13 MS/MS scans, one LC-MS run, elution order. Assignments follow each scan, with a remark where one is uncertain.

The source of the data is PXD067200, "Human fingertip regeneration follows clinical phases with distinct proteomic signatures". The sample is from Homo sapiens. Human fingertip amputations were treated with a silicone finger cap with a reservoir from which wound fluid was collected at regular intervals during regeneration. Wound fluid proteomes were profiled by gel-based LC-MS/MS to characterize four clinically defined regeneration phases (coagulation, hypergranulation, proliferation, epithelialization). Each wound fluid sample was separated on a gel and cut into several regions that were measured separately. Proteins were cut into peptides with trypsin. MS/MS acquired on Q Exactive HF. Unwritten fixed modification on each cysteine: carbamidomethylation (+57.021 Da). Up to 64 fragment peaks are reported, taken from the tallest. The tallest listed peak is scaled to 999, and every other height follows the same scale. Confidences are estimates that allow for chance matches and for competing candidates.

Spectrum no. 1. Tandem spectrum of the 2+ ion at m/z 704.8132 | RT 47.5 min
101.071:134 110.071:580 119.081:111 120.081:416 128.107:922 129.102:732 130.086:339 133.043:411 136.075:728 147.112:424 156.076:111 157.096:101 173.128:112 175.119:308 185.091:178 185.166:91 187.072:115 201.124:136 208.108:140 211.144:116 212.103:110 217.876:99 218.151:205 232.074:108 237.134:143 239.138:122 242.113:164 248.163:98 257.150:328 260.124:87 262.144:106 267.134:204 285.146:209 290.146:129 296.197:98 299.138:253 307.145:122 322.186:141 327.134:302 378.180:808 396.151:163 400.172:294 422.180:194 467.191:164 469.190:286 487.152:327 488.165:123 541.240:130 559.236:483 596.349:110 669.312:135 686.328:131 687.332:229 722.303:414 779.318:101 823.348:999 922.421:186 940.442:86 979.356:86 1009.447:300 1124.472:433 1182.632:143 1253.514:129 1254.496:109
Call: [Acetyl]-LEDSVTYHCSR, probability 0.85
Calculated monoisotopic mass: 1407.6089 Da
Ions assigned: {"110.071": "imm(H)", "128.107": "a1", "133.043": "imm(C(cam))", "136.075": "imm(Y)", "173.128": "int(VT-CO)", "175.119": "y1", "201.124": "int(VT)", "257.150": "a2", "267.134": "b2-H2O", "285.146": "b2", "400.172": "b3", "422.180": "y3", "469.190": "b4-H2O", "559.236": "y4", "669.312": "b6-H2O", "687.332": "b6", "722.303": "y5", "823.348": "y6", "922.421": "y7", "1009.447": "y8", "1124.472": "y9", "1253.514": "y10"}

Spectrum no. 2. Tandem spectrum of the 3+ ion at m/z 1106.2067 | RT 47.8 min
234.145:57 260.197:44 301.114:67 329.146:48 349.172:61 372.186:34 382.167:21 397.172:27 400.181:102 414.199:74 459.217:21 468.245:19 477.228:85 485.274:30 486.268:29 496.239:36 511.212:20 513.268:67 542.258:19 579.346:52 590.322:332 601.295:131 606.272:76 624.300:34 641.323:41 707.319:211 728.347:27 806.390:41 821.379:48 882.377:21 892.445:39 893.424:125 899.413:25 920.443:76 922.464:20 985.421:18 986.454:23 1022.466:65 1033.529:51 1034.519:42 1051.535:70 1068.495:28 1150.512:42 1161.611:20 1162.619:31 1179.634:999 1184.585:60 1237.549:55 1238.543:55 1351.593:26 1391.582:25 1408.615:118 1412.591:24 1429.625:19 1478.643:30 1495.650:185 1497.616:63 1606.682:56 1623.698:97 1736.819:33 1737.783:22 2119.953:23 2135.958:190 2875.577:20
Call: unknown

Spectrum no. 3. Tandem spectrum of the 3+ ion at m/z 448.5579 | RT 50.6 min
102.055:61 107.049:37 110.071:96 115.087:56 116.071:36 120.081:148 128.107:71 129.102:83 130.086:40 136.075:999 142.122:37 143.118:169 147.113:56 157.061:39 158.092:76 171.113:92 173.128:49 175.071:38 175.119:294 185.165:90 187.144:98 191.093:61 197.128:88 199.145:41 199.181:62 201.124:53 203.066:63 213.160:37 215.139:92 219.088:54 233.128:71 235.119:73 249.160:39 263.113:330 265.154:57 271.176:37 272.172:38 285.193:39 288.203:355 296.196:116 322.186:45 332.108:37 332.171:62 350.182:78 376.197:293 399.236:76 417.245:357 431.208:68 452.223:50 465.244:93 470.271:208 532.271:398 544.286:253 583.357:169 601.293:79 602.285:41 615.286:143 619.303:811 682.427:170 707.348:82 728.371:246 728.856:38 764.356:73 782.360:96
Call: [Acetyl]-THLAPYSDELR, probability 0.90
Calculated monoisotopic mass: 1342.6517 Da
Ions assigned: {"102.055": "imm(E)", "110.071": "imm(H)", "116.071": "a1", "136.075": "imm(Y)", "158.092": "y1-NH3", "175.071": "int(SD-CO)", "175.119": "y1", "203.066": "int(SD)", "233.128": "b4 2+", "263.113": "b2-H2O", "271.176": "y2-NH3", "288.203": "y2", "322.186": "int(HLA)", "332.108": "int(SDE)", "376.197": "b3-H2O", "399.236": "y3-H2O", "417.245": "y3", "431.208": "y7-H2O 2+", "465.244": "b4", "532.271": "y4", "544.286": "b5-H2O", "601.293": "y5-H2O", "619.303": "y5", "707.348": "b6-H2O", "764.356": "y6-H2O", "782.360": "y6"}

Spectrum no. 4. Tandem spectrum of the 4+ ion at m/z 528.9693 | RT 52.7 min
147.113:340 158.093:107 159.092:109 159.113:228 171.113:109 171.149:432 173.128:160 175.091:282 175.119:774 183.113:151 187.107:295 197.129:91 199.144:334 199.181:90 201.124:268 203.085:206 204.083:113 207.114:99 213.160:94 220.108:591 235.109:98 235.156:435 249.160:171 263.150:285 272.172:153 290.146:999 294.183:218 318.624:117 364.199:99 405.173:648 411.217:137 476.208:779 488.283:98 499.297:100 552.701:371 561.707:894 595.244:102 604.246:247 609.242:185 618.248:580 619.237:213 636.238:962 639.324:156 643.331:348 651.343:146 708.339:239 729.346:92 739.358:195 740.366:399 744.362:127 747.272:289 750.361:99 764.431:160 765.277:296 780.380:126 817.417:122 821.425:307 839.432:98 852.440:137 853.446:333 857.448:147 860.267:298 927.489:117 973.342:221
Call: [Delta:H(2)C(2)]-VHTECCHGDLLECADDR, probability 0.85
Calculated monoisotopic mass: 2111.8459 Da
Ions assigned: {"158.093": "y1-NH3", "175.119": "y1", "235.156": "a2", "263.150": "b2", "290.146": "y2", "318.624": "y5 2+", "364.199": "b3", "405.173": "y3", "476.208": "y4", "552.701": "b9-H2O 2+", "561.707": "b9 2+", "609.242": "b10-H2O 2+", "618.248": "b10 2+", "636.238": "y5", "747.272": "y6-H2O", "765.277": "y6"}

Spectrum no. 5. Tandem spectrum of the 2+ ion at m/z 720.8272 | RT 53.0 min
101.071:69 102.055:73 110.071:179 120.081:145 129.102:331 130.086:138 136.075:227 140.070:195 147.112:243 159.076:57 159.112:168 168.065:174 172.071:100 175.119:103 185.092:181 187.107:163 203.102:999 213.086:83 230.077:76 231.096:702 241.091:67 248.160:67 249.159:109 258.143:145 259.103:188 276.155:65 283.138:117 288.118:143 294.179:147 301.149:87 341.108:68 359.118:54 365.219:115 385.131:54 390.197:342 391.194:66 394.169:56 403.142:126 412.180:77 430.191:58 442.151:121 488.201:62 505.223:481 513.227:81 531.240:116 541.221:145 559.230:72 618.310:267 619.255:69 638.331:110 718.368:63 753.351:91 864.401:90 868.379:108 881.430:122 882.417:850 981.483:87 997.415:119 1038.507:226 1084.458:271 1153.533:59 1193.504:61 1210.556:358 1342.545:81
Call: TEGDGVYTLN[Deamidated]NEK, probability 0.95; else TEGDGVYTLNN[Deamidated]EK, probability 0.05
Calculated monoisotopic mass: 1439.6416 Da
Ions assigned for the first candidate: {"102.055": "imm(E)", "129.102": "y1-H2O", "130.086": "y1-NH3", "136.075": "imm(Y)", "147.112": "y1", "203.102": "a2", "213.086": "b2-H2O", "230.077": "int(N[Deamidated]N)", "231.096": "b2", "258.143": "y2-H2O", "276.155": "y2", "288.118": "b3", "341.108": "int(N[Deamidated]NE-H2O)", "359.118": "int(N[Deamidated]NE)", "385.131": "b4-H2O", "390.197": "y3", "403.142": "b4", "442.151": "b5-H2O", "488.201": "y4-NH3", "505.223": "y4", "531.240": "a6", "541.221": "b6-H2O", "559.230": "b6", "618.310": "y5", "864.401": "y7-H2O", "882.417": "y7", "981.483": "y8", "1038.507": "y9", "1153.533": "y10", "1210.556": "y11"}

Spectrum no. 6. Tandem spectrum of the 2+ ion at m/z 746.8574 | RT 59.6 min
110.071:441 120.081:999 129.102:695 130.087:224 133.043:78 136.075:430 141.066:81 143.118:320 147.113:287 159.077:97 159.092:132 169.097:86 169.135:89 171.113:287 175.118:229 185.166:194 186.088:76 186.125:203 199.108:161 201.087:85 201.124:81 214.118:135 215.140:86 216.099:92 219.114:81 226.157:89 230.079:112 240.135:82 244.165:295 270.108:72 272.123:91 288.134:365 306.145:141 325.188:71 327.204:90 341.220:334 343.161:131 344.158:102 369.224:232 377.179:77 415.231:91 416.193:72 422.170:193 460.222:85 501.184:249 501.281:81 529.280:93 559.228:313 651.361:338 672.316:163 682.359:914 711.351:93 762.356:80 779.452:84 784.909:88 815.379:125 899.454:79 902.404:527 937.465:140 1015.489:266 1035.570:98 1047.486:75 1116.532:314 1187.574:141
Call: GTFATLSE[Methyl]LHCDK, probability 0.90
Calculated monoisotopic mass: 1491.7028 Da
Ions assigned: {"110.071": "imm(H)", "120.081": "imm(F)", "129.102": "y1-H2O", "130.087": "y1-NH3", "133.043": "imm(C(cam))", "141.066": "b2-H2O", "147.113": "y1", "159.077": "b2", "288.134": "b3-H2O", "306.145": "b3", "377.179": "b4", "422.170": "y3", "460.222": "b5-H2O", "559.228": "y4", "672.316": "y5", "815.379": "y6", "902.404": "y7", "1015.489": "y8", "1116.532": "y9", "1187.574": "y10"}

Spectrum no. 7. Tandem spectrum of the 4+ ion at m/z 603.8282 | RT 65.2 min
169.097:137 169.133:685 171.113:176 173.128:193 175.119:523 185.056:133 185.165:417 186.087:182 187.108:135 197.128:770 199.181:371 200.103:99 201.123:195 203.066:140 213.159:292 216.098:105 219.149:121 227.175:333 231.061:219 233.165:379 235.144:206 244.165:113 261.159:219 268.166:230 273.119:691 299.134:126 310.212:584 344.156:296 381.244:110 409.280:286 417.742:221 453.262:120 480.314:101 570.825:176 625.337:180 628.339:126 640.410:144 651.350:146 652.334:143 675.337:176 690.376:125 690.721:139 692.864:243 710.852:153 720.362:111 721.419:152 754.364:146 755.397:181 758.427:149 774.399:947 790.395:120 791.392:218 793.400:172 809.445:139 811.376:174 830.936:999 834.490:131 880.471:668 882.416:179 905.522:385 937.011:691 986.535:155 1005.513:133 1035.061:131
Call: SGQAPVLVIYEDSKR[Methyl]PSGIPER, probability 0.45; else SGQAPVLVIYEDSK[Methyl]RPSGIPER, probability 0.20; else SGQAPVLVIYEDSKRPSGIPE[Methyl]R, probability 0.15; else SGQAPVLVIYED[Methyl]SKRPSGIPER, probability 0.05
Ions assigned for the first candidate: {"175.119": "y1", "268.166": "int(APV)", "273.119": "b3", "310.212": "int(PVL)", "344.156": "b4", "409.280": "int(PVLV)", "570.825": "y10 2+", "628.339": "y11 2+", "690.376": "y18 3+", "692.864": "y12 2+", "755.397": "y7", "774.399": "y13 2+", "830.936": "y14 2+", "880.471": "y15 2+", "937.011": "y16 2+", "986.535": "y17 2+", "1035.061": "y18 2+"}

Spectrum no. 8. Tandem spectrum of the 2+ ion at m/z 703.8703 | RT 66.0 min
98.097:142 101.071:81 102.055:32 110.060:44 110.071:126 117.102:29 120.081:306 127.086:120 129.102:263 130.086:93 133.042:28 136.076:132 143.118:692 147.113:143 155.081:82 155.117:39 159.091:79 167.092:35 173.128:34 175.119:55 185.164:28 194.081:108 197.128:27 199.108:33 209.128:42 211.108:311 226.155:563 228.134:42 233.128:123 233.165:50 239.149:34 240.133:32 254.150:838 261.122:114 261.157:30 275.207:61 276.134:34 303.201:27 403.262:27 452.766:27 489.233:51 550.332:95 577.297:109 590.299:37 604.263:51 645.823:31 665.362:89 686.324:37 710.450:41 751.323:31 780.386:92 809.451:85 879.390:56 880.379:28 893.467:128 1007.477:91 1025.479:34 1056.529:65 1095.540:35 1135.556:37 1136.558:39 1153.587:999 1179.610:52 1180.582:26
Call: [Delta:H(2)C(2)]-VQPYLDDFQKK, probability 0.80
Ions assigned: {"98.097": "a1", "101.071": "imm(Q)", "120.081": "imm(F)", "129.102": "y1-H2O", "130.086": "y1-NH3", "136.076": "imm(Y)", "147.113": "y1", "226.155": "a2", "233.128": "int(PY-CO)", "254.150": "b2", "261.122": "int(PY)", "275.207": "y2", "276.134": "int(FQ)", "403.262": "y3", "489.233": "int(PYLD)", "550.332": "y4", "577.297": "y9 2+", "604.263": "int(PYLDD)", "665.362": "y5", "751.323": "int(PYLDDF)", "780.386": "y6", "893.467": "y7", "1056.529": "y8", "1136.558": "y9-NH3", "1153.587": "y9"}

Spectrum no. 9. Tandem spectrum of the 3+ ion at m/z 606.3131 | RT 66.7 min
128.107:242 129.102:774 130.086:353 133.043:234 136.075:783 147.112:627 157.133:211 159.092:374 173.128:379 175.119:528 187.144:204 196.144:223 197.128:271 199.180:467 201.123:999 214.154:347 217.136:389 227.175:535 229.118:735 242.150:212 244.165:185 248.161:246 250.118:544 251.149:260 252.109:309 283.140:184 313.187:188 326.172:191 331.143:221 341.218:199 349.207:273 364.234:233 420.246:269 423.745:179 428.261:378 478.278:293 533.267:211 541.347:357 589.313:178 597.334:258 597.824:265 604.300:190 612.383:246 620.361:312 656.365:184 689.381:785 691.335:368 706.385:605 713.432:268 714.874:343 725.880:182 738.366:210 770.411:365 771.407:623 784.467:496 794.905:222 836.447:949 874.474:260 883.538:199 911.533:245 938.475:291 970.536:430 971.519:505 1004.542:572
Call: VELLHNP[Oxidation]AFCSLATTK, probability 0.50
Ions assigned: {"129.102": "y1-H2O", "130.086": "y1-NH3", "133.043": "imm(C(cam))", "147.112": "y1", "201.123": "a2", "229.118": "b2", "248.161": "y2", "349.207": "y3", "364.234": "int(LLH)", "420.246": "y4", "478.278": "int(LLHN)", "620.361": "y6", "706.385": "b6", "738.366": "y13 2+", "794.905": "y14 2+"}

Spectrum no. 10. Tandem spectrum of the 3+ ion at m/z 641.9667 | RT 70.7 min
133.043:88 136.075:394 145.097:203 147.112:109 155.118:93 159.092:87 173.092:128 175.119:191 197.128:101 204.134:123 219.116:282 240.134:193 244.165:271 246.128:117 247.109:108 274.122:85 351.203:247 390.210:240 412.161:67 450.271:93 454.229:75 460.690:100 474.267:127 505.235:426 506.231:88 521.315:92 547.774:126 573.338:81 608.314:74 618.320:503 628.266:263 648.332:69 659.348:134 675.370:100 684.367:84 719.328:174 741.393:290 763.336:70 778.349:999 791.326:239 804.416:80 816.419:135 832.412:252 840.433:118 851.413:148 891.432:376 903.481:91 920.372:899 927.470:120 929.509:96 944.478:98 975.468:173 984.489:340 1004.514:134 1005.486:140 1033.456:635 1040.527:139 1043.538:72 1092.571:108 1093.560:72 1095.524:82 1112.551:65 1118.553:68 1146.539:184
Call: [Acetyl]-ADRDQYELLCLDNTR, probability 0.50
Ions assigned: {"133.043": "imm(C(cam))", "136.075": "imm(Y)", "175.119": "y1", "246.128": "int(LC-CO)", "274.122": "int(LC)", "390.210": "y3", "460.690": "b7 2+", "505.235": "y4", "618.320": "y5", "628.266": "b5", "763.336": "a6", "778.349": "y6", "791.326": "b6", "891.432": "y7", "920.372": "b7", "1004.514": "y8", "1033.456": "b8", "1146.539": "b9"}

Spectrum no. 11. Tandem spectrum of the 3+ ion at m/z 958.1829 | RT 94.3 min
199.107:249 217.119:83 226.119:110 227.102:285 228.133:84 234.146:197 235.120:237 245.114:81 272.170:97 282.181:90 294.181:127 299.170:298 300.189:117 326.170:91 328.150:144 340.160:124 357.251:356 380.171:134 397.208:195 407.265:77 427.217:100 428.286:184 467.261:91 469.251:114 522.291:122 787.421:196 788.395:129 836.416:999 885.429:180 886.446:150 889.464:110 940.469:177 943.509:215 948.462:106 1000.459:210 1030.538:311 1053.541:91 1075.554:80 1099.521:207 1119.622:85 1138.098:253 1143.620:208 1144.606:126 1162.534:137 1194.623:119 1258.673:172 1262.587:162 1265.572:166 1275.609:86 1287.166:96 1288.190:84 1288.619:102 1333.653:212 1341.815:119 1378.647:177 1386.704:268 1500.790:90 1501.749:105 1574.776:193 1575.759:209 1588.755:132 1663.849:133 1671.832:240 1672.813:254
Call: unidentified

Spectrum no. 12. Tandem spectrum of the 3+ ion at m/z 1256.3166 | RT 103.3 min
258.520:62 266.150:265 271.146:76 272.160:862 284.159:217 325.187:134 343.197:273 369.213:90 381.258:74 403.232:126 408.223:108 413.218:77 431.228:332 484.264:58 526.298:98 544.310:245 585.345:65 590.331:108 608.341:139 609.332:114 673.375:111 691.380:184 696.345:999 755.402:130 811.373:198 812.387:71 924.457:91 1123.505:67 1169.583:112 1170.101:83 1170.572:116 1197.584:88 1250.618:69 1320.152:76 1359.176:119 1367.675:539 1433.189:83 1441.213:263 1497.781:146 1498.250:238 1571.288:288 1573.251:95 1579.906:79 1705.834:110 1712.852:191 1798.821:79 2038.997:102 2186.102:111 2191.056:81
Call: unidentified

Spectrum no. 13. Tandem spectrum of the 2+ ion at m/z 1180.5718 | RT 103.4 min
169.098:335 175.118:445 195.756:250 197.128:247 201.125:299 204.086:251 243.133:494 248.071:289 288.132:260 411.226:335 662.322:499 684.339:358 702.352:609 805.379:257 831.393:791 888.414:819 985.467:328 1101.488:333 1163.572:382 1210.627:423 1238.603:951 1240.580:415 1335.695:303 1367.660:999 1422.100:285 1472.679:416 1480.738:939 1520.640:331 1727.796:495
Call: [Delta:H(2)C(2)]-RLDYQEGPPGVEISCWSVEL, probability 0.35
Ions assigned: {"243.133": "y2-H2O", "702.352": "b5", "831.393": "b6", "888.414": "b7", "985.467": "b8", "1238.603": "b11", "1367.660": "b12", "1480.738": "b13", "1727.796": "b15"}